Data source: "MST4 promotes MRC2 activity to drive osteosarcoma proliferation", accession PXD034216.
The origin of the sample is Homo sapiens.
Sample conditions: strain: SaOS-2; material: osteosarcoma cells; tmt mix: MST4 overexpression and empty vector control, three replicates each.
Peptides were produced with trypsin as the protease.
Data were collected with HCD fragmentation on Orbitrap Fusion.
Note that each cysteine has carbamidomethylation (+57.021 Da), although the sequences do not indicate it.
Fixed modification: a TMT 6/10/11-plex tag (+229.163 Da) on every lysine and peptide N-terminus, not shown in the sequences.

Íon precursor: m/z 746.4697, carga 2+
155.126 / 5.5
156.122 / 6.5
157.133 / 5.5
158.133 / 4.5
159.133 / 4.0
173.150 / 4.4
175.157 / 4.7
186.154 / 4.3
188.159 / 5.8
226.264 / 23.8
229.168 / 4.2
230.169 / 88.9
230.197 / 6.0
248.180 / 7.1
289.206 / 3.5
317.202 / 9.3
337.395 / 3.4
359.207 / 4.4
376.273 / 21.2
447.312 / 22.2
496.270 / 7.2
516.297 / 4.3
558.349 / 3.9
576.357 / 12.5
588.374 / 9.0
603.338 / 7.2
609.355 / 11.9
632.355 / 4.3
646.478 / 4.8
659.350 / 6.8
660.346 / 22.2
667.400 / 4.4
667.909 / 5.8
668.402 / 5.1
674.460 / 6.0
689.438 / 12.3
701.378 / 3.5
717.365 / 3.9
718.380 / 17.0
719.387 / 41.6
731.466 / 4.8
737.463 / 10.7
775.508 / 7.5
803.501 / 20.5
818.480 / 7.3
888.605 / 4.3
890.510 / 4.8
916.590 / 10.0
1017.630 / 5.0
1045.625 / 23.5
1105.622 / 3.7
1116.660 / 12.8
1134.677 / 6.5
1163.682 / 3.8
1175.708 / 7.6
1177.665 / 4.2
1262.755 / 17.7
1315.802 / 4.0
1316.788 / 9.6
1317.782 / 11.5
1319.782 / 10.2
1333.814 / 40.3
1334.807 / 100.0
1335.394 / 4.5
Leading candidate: SKEIEAK
Conf.: leaning
Runners-up: SKELEAK (doubtful)
Measured neutral mass: 1490.925 Da
Fragment matches, assuming the first: y1 376.273, y2 447.312, y3 576.357, y4 689.438, y5 818.480, y6++ 588.374, b1 317.202, b2 674.460, b3 803.501, b4 916.590, b5 1045.625, b6 1116.660, y3-H2O 558.349, a1 289.206, a3 775.508, a5 1017.630, prec-H2O++ 737.463, cleaved tag 230.169